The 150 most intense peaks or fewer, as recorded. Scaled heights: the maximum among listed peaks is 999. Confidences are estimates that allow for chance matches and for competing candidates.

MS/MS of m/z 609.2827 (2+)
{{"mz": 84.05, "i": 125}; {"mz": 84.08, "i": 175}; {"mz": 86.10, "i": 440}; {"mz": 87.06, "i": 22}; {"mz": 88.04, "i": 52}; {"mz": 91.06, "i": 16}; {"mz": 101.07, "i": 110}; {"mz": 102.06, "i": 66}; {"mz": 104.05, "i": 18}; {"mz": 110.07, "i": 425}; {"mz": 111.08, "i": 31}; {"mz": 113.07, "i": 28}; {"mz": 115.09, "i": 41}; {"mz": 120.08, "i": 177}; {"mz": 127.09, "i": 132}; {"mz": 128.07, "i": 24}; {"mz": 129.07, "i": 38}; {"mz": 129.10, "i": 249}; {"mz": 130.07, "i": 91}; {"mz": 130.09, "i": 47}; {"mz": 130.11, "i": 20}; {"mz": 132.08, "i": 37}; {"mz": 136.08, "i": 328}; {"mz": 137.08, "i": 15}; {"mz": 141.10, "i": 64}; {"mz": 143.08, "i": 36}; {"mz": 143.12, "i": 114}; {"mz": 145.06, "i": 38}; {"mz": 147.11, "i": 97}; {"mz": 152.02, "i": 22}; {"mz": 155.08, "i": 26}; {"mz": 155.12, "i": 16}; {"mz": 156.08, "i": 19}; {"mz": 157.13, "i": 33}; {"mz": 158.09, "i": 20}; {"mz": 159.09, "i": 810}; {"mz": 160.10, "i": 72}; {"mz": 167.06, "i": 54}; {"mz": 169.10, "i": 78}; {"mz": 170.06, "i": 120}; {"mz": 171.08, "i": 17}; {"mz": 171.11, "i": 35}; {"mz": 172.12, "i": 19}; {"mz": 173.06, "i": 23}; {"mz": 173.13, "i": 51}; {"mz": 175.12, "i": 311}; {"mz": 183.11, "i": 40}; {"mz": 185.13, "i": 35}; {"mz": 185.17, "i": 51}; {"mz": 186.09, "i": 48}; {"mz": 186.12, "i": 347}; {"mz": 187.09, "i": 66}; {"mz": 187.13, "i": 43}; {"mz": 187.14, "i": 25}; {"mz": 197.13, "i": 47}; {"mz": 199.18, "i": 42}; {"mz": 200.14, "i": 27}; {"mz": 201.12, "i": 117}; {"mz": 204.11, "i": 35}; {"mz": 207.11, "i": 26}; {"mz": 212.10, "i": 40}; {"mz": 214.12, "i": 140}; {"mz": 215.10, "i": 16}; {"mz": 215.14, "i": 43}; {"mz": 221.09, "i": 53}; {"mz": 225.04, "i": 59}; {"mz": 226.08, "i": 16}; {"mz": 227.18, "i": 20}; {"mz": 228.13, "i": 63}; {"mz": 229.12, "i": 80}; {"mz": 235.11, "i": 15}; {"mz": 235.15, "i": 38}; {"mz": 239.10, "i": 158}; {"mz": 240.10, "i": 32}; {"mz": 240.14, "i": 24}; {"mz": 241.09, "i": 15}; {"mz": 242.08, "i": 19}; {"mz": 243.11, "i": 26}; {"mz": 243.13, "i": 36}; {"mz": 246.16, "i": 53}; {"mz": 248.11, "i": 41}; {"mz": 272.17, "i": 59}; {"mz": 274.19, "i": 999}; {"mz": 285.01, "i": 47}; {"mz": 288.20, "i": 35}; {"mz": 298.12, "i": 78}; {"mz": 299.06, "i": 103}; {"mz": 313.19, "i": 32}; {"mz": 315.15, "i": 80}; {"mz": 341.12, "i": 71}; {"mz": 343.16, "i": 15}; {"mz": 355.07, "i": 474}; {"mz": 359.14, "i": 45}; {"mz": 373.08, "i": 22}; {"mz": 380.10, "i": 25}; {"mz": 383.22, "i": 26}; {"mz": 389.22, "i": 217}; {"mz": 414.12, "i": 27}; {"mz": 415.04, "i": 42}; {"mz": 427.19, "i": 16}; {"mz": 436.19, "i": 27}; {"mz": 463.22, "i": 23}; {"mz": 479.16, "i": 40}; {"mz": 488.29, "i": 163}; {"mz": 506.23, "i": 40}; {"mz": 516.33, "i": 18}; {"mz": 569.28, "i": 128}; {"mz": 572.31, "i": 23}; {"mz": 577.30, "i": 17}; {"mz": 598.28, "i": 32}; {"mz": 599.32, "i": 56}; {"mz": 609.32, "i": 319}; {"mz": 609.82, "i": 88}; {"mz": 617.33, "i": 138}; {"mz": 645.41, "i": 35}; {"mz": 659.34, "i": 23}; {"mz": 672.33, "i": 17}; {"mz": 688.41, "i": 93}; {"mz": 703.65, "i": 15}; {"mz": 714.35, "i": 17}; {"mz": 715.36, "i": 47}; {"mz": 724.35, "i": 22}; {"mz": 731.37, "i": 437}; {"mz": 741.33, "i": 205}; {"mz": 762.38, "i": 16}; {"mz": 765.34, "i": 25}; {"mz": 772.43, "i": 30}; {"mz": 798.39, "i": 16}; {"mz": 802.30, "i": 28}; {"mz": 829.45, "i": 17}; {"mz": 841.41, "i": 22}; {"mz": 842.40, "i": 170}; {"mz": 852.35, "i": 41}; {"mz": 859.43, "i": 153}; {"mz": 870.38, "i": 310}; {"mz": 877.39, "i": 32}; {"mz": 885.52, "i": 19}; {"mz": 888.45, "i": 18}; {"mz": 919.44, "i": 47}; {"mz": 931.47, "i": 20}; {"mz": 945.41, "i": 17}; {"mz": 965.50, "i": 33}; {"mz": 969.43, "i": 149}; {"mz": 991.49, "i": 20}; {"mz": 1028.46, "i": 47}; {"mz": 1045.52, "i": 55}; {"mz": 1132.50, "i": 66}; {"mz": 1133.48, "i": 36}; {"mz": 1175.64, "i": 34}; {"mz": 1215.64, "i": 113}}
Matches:
* GDWQNEVN(+0.98)VR [very high, 99%]
Elemental formula: C51H76N16O19
Calculated monoisotopic mass: 1216.5473 Da
Precursor error: +2.9 ppm
Bond coverage: 8 of 9
Precursor neutral mass: 1216.551 Da
Marked peaks: 84.05: imm. E-H2O | 87.06: imm. N | 88.04: imm. D | 101.07: imm. Q | 102.06: imm. E | 145.06: a2 | 158.09: y1-NH3 | 159.09: imm. W | 160.10: imm. W M+1 | 173.06: b2 | 175.12: y1 | 274.19: y2 | 341.12: b3-H2O | 343.16: int. NEV | 359.14: b3 | 389.22: y3 | 488.29: y4 | 599.32: y5-H2O | 617.33: y5 | 714.35: y6-NH3 | 731.37: y6 | 841.41: y7-H2O | 842.40: y7-NH3 | 859.43: y7 | 1045.52: y8

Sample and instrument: The specimen is from Enterobacter cloacae. Sample conditions: strain: ATCC 23355; material: cell lysate; extract: streptavidin enrichment of click-labelled proteins. The digest was prepared with trypsin. Instrument used: Q Exactive Plus. The peak lists were processed by MaxQuant, which moves fragments of known charge to their 1+ m/z.